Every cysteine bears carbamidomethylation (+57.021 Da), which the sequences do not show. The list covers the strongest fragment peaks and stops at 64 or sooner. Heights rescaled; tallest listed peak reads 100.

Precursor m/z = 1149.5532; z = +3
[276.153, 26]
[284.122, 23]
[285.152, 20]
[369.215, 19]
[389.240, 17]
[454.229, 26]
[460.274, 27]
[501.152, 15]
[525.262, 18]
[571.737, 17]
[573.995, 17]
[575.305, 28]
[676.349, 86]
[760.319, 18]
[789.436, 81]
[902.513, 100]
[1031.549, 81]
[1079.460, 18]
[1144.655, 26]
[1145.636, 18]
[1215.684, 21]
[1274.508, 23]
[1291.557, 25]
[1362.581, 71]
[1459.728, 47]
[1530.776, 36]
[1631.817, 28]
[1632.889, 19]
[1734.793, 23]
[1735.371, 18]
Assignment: YGQSAGNVGDEGGVAPDIQTADEALELITDAIEK
Confidence in the match: fairly confident
Not ruled out: n/a
Chemical formula: C146H232N38O58
Monoisotopic mass: 3445.6373 Da
Mass error: +0.1 ppm
Share of listed intensity explained: 82%
Bonds covered: 15 of 33
Protein: Enolase (BJF96_g7533, A0A2J8FR21)
Position in protein: 201-234
Protein's organism: Verticillium dahliae
Measured neutral mass: 3445.638 Da
Matched peaks: 276.153 y2; 284.122 int. APD; 285.152 int. GGVA; 389.240 y3; 454.229 int. PDIQ; 460.274 y4; 575.305 y5; 676.349 y6; 760.319 b8-NH3; 789.436 y7; 902.513 y8; 1031.549 y9; 1144.655 y10; 1215.684 y11; 1274.508 b14-NH3; 1291.557 b14; 1362.581 b15; 1459.728 y13; 1530.776 y14; 1631.817 y15

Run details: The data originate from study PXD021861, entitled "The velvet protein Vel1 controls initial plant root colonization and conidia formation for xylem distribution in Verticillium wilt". Species of origin: Verticillium dahliae JR2. The protease here was trypsin. Mass spectrometer used: Q Exactive HF. These are deconvoluted peaks, so an ion of higher charge, the precursor included, can appear at its 1+ m/z.